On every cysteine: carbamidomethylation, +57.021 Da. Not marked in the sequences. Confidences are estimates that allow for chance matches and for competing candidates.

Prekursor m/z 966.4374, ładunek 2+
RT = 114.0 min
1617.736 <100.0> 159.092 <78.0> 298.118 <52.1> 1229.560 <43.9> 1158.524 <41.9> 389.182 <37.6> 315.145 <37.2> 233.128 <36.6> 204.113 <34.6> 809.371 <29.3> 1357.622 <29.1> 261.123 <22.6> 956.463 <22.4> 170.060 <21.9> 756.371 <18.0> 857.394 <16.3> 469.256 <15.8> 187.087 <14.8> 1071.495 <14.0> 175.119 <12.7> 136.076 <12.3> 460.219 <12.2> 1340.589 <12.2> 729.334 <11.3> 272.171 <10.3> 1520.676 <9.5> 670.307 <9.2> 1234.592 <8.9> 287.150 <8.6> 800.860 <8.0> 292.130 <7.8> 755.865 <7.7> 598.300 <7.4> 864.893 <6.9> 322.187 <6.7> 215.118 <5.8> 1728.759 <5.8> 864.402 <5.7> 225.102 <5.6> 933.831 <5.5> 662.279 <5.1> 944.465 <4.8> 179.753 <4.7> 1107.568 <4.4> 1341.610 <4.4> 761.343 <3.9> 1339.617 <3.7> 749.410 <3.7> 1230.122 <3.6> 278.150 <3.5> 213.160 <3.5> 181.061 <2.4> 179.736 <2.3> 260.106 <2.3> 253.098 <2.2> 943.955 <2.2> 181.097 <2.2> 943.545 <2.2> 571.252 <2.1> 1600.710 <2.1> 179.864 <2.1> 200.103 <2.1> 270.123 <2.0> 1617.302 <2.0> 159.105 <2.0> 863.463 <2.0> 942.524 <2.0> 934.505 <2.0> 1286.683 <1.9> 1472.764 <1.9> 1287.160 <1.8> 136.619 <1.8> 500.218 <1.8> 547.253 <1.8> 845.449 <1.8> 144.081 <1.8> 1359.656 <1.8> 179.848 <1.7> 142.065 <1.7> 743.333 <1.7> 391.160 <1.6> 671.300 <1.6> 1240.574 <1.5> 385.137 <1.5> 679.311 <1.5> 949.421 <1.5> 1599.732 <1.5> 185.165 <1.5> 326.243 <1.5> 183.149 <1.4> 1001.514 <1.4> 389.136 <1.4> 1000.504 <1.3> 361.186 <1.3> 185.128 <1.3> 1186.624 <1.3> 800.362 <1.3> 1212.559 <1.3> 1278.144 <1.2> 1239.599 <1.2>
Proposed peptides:
1) WQPYQASDVQMEFFR	0.99
PTMs: none
Theoretical neutral mass: 1930.8672 Da
Mass error: -3.6 ppm
Intensity explained: 75%
Bonds covered: 13 of 14
Organism: Nematostella vectensis
Precursor neutral mass: 1930.860 Da
Ions assigned: 136.076 Y immonium, 159.092 W immonium, 175.119 y1, 200.103 internal QA, 233.128 internal PY-CO, 260.106 internal QM, 261.123 internal PY, 287.150 a2, 292.130 internal YQ, 298.118 b2-NH3, 315.145 b2, 322.187 y2, 389.182 internal QPY, 460.219 internal PYQA, 469.256 y3, 547.253 internal PYQAS, 571.252 y9-NH3^2+, 598.300 y4, 662.279 internal PYQASD, 670.307 y11-H2O^2+, 679.311 y11^2+, 729.334 y5, 800.362 y13-H2O^2+, 800.860 y13-NH3^2+, 809.371 y13^2+, 857.394 y6, 864.402 y14-H2O^2+, 864.893 y14-NH3^2+, 956.463 y7, 1071.495 y8, 1158.524 y9, 1229.560 y10, 1339.617 y11-H2O, 1340.589 y11-NH3, 1357.622 y11, 1520.676 y12, 1599.732 y13-H2O, 1600.710 y13-NH3, 1617.736 y13, 1728.759 y14-NH3

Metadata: Sample origin: Nematostella vectensis. The digestion used trypsin. The measurements used Q Exactive as the mass spectrometer and HCD for fragmentation.